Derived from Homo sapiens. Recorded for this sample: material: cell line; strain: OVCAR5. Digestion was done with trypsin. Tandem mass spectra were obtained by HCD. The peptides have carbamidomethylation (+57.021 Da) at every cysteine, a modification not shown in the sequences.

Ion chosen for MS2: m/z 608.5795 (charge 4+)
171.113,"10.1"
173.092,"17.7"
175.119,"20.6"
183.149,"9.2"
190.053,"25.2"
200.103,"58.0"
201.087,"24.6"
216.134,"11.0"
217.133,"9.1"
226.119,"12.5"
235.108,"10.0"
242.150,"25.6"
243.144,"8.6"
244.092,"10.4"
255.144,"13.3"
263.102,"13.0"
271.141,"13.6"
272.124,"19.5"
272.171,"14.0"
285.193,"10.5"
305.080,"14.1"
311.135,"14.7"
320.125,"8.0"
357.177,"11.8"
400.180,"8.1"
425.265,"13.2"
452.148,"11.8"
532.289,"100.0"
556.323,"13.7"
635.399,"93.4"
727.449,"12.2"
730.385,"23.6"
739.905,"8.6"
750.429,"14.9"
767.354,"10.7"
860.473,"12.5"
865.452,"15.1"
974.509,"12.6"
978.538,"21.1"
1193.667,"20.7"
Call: GAAAEAAGILQDAVSKLDDPLHLR
Confidence: very strong, 99%
Not ruled out: n/a
Modified residues: none
Monoisotopic mass: 2430.2867 Da
Precursor error: +0.9 ppm
Protein match: Huntingtin-interacting protein 1-related protein (HIP1R, O75146)
Position in protein: 626-649
Taxon: Homo sapiens
Precursor neutral mass: 2430.289 Da
Order taken from the database: G1-A3, A6-I9, L10-Q11, D12-V14, S15-K16, P20-L21, H22-L23
Marked peaks: y1 = 175.119, b3 = 200.103, internal AGI = 242.150, a4 = 243.144, b4 = 271.141, internal AAE = 272.124, internal LQD = 357.177, b5 = 400.180, y3 = 425.265, y5 = 635.399, y13^2 = 739.905, y6 = 750.429, y15^2 = 860.473, y7 = 865.452, y8 = 978.538, y10 = 1193.667